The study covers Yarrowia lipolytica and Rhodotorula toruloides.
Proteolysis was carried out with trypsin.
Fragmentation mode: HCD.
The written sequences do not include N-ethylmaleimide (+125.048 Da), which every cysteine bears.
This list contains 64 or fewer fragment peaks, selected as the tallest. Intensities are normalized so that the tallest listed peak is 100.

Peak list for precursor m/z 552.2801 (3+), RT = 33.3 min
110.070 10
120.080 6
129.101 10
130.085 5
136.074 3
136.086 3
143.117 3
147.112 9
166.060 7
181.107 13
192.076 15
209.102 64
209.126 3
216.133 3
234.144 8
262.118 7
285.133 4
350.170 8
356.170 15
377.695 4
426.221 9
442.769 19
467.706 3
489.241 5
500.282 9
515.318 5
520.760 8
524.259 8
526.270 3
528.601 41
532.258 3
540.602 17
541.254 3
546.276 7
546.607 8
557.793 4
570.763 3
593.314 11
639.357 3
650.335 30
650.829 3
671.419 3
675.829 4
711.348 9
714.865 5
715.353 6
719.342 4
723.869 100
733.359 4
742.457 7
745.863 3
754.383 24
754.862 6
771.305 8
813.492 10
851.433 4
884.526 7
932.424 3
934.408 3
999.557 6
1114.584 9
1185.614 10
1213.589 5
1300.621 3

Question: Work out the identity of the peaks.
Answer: 147.112 [y(1)]; 234.144 [y(2)]; 515.318 [y(5)]; 671.419 [y(6)]; 742.457 [y(7)]; 813.492 [y(8)]; 884.526 [y(9)]; 442.769 [y(9)²⁺]; 999.557 [y(10)]; 500.282 [y(10)²⁺]; 1114.584 [y(11)]; 557.793 [y(11)²⁺]; 1185.614 [y(12)]; 593.314 [y(12)²⁺]; 650.335 [y(13)²⁺]; 723.869 [y(14)²⁺]; 528.601 [y(15)³⁺]; 209.102 [b(2)]; 356.170 [b(3)]; 541.254 [b(5)]; 771.305 [b(7)]; 570.763 [b(11)²⁺]; 675.829 [b(13)²⁺]; 711.348 [b(14)²⁺]; 754.862 [b(15)²⁺]; 129.101 [y(1)-H2O]; 130.085 [y(1)-NH3]; 216.133 [y(2)-H2O]; 714.865 [y(14)-H2O²⁺]; 715.353 [y(14)-NH3²⁺]; 745.863 [b(15)-H2O²⁺]; 181.107 [a(2)]; 546.276 [p-H2O³⁺]; 546.607 [p-NH3³⁺]; 262.118 [internal FN]; 285.133 [internal HF]; 110.070 [immonium H]; 120.080 [immonium F]

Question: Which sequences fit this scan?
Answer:
* AHFNADDAAARPLASK, almost certain, 99%